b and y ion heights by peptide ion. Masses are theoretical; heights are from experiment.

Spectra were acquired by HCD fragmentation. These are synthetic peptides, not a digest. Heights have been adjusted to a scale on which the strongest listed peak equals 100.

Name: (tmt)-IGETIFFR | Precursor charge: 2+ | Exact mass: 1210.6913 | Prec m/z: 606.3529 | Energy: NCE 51
Product m/z,Int.,Annotation
175.119,77,y1
322.187,13,y2
343.254,32,b1
400.276,30,b2
469.256,8,y3
529.318,100,b3
582.340,4,y4
630.366,54,b4
683.388,5,y5
743.450,4,b5
869.452,4,y7
END

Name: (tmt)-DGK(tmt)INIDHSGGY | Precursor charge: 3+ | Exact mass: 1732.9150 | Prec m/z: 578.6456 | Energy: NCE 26
Product m/z,Int.,Annotation
182.081,3,y1
239.103,7,y2
296.124,2,y3
345.197,2,b1
380.242,1,b3 2+
383.156,9,y4
436.784,3,b4 2+
493.805,7,b5 2+
520.215,9,y5
550.347,10,b6 2+
607.861,100,b7 2+
635.242,3,y6
676.390,50,b8 2+
695.370,5,y11 2+
719.906,6,b9 2+
748.417,1,b10 2+
776.928,3,b11 2+
1214.714,1,b7
END

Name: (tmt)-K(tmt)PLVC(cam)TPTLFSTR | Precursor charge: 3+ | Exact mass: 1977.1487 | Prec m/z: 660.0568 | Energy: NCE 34
Product m/z,Int.,Annotation
175.119,40,y1
294.218,80,b1 2+
399.286,80,b3 2+
411.229,20,y7 2+
448.820,80,b4 2+
528.836,80,b5 2+
579.359,100,b6 2+
587.428,60,b1
678.410,60,b8 2+
734.952,40,b9 2+
821.452,100,y7
922.499,20,y8
1082.530,40,y9
1391.735,40,y12
END

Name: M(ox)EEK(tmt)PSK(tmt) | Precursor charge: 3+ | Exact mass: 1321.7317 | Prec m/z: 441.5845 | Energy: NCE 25
Product m/z,Int.,Annotation
277.085,13,b2
280.684,30,y3 2+
376.276,8,y1
382.197,63,b4 2+
406.128,10,b3
430.723,1,b5 2+
459.313,37,y4 2+
463.308,11,y2
523.834,39,y5 2+
560.361,100,y3
588.355,14,y6 2+
763.386,6,b4
END

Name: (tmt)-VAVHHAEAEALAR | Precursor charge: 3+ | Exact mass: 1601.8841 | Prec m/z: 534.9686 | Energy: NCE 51
Product m/z,Int.,Annotation
175.119,24,y1
246.156,4,y2
329.239,51,b1
359.240,2,y3
387.235,3,b5 2+
400.276,100,b2
422.753,2,b6 2+
430.277,9,y4
487.274,2,b7 2+
499.344,46,b3
559.320,1,y5
630.357,5,y6
636.403,13,b4
759.400,3,y7
830.437,5,y8
END

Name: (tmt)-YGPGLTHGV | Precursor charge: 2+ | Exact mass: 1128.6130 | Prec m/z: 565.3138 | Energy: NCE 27
Product m/z,Int.,Annotation
175.108,3,y2
312.167,67,y3
393.234,6,b1
413.214,18,y4
450.255,5,b2
478.264,100,b7 2+
506.774,96,b8 2+
526.298,2,y5
547.308,12,b3
604.329,6,b4
680.373,2,y7
717.413,23,b5
737.394,3,y8
818.461,59,b6
955.520,1,b7
END

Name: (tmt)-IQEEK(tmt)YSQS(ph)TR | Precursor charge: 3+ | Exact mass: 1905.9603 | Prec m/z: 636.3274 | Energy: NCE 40
Product m/z,Int.,Annotation
175.119,100,y1
276.167,40,y2
343.254,42,b1
471.313,18,b2
543.832,37,b5 2+
600.355,21,b3
625.363,32,b6 2+
668.879,24,b7 2+
729.398,15,b4
732.909,12,b8 2+
END

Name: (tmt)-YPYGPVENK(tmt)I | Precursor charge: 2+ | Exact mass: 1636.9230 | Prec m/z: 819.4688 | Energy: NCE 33
Product m/z,Int.,Annotation
393.234,100,b1
464.787,3,y6 2+
489.360,7,y2
490.286,4,b2
493.298,3,y7 2+
574.829,2,y8 2+
603.403,15,y3
623.356,20,y9 2+
653.350,8,b3
710.371,8,b4
732.445,11,y4
753.922,9,b9 2+
831.514,2,y5
906.492,2,b6
928.567,12,y6
985.588,18,y7
1035.535,4,b7
1148.651,6,y8
1245.704,53,y9
END